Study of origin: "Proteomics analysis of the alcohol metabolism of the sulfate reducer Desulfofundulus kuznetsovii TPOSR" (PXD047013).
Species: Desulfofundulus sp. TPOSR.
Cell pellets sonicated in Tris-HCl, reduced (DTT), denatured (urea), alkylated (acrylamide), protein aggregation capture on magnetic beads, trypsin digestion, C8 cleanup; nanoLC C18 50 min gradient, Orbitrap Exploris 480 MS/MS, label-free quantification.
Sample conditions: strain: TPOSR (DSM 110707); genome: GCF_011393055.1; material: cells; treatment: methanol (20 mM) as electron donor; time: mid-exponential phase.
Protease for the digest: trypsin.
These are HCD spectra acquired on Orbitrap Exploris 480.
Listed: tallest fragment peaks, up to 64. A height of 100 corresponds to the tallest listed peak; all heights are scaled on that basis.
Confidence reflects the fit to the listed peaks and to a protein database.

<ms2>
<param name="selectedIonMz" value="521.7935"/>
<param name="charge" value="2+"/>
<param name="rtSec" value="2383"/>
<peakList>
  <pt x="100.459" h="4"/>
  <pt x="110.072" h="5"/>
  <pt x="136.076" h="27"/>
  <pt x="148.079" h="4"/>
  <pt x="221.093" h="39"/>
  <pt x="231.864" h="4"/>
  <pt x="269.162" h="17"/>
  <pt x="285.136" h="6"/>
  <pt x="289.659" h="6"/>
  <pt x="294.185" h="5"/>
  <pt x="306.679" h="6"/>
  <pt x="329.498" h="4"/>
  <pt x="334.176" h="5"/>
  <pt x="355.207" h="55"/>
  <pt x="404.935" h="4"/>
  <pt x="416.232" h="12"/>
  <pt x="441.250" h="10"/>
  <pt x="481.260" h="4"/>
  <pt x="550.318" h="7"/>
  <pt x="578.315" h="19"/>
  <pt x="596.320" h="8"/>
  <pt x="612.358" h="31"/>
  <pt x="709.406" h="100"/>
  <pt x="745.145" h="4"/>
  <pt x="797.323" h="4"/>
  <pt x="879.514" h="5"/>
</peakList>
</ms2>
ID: YGLPPVFHI
Confidence in the match: confident, 99%
Other possibilities: n/a
Monoisotopic mass: 1041.5648 Da
Intensity explained: 87%
Bonds covered: 6 of 8
Ion assignments: 110.072 (immonium H); 136.076 (immonium Y); 221.093 (b2+); 269.162 (y2+); 285.136 (FH internal); 306.679 (y5++); 334.176 (b3+); 355.207 (y6++); 416.232 (y3+); 441.250 (PPVF internal); 481.260 (PVFH internal); 578.315 (PPVFH internal); 612.358 (y5+); 709.406 (y6+); 879.514 (y8+)